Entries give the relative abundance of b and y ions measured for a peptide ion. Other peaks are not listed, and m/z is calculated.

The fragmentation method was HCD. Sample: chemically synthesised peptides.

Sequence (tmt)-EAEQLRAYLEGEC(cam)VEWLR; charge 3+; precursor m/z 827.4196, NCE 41
175.119, 10000 y1
288.203, 1100 y2
359.213, 2600 b1
430.250, 1300 b2
474.282, 3301 y3
478.772, 1899 b6 2+
559.292, 3601 b3
603.325, 1000 y4
687.351, 3799 b4
702.393, 800 y5
716.885, 1899 b10 2+
745.396, 1500 b11 2+
800.435, 1100 b5
809.917, 3101 b12 2+
862.424, 1600 y6
889.933, 3101 b13 2+
1003.988, 1801 b15 2+
1048.488, 2400 y8
1061.523, 900 y17 2+
1177.531, 900 y9
1290.615, 700 y10

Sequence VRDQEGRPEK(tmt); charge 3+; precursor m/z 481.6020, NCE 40
256.177, 1899 b2
301.689, 3201 y3 2+
371.204, 3601 b3
376.276, 6899 y1
408.250, 4900 y5 2+
421.217, 2500 b7 2+
472.772, 1200 y6 2+
499.262, 2000 b4
505.318, 3401 y2
534.265, 700 b9 2+
536.801, 3201 y7 2+
594.315, 4900 y8 2+
602.371, 10000 y3
628.305, 2900 b5
685.326, 1801 b6

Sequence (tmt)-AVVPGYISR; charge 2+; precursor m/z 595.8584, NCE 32
175.119, 4199 y1
262.151, 500 y2
301.207, 3999 b1
375.235, 200 y3
400.276, 6499 b2
499.344, 10000 b3
538.298, 200 y4
653.418, 5000 b5
692.373, 9399 y6
791.441, 4600 y7
816.482, 7798 b6
890.509, 5601 y8
929.566, 2400 b7
1016.598, 2400 b8

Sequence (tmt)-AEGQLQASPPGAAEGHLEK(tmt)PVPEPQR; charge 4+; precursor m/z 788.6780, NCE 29
175.119, 500 y1
301.207, 300 b1
400.230, 1500 y3
430.250, 700 b2
487.271, 500 b3
590.356, 400 y8 2+
615.330, 7998 b4
626.326, 900 y5
648.688, 300 y16 3+
654.877, 400 y9 2+
681.039, 2400 y17 3+
711.419, 600 y10 2+
713.390, 10000 y18 3+
728.414, 4199 b5
742.401, 500 y19 3+
777.422, 100 b19 3+
779.949, 500 y11 2+
808.460, 1200 y12 2+
822.447, 1500 y7
856.473, 2300 b6
872.981, 600 y13 2+
908.499, 800 y14 2+
927.510, 2200 b7
944.018, 500 y15 2+
972.529, 1500 y16 2+
1014.542, 4299 b8
1021.055, 7700 y17 2+
1069.581, 8101 y18 2+
1113.097, 1801 y19 2+
1148.616, 1100 y20 2+
1179.705, 600 y8
1212.645, 100 y21 2+
1308.747, 400 y9
1421.831, 200 y10
1558.890, 100 y11
1615.912, 300 y12

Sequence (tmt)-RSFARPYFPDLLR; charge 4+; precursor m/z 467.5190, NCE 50
175.119, 10000 y1
193.639, 1500 b1 2+
201.147, 100 y3 2+
237.155, 1000 b2 2+
283.175, 200 b5 3+
288.203, 1300 y2
307.187, 100 y5 2+
310.690, 1100 b3 2+
315.526, 200 b6 3+
346.208, 1100 b4 2+
369.880, 300 b7 3+
386.271, 600 b1
401.287, 5000 y3
424.259, 400 b5 2+
462.253, 800 y7 2+
472.785, 300 b6 2+
473.303, 300 b2
489.596, 200 b10 3+
516.314, 2400 y4
554.317, 600 b7 2+
613.367, 1899 y5
620.372, 800 b3
627.851, 100 b8 2+
676.377, 500 b9 2+
691.409, 2000 b4
697.883, 100 y11 2+
733.891, 100 b10 2+
760.435, 300 y6
923.499, 200 y7
1020.551, 300 y8

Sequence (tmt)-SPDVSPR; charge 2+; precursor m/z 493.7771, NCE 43
175.119, 6299 y1
272.172, 2200 y2
317.202, 3201 b1
359.204, 500 y3
458.272, 10000 y4
529.282, 9502 b3
628.350, 2800 b4
670.352, 2300 y6
715.382, 1801 b5

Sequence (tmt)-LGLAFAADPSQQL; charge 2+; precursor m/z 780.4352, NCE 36
132.102, 400 y1
260.160, 1100 y2
343.254, 1100 b1
388.219, 200 y3
400.276, 1000 b2
513.360, 2600 b3
572.304, 1000 y5
584.397, 4399 b4
731.465, 4099 b5
802.502, 3701 b6
873.540, 2400 b7
988.567, 10000 b8
1172.651, 500 b10
1300.710, 300 b11

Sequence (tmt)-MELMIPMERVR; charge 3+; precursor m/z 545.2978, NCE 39
175.119, 3000 y1
215.648, 1300 y3 2+
274.187, 600 y2
280.169, 100 y4 2+
345.689, 100 y5 2+
361.211, 1100 b1
394.216, 4900 y6 2+
430.288, 600 y3
450.758, 500 y7 2+
490.253, 5898 b2
516.278, 200 y8 2+
559.331, 400 y4
572.820, 600 y9 2+
603.337, 10000 b3
637.341, 300 y10 2+
680.853, 400 b9 2+
690.372, 700 y5
730.387, 300 b10 2+
734.378, 6401 b4
787.424, 4399 y6
847.462, 900 b5
900.508, 300 y7
1031.549, 100 y8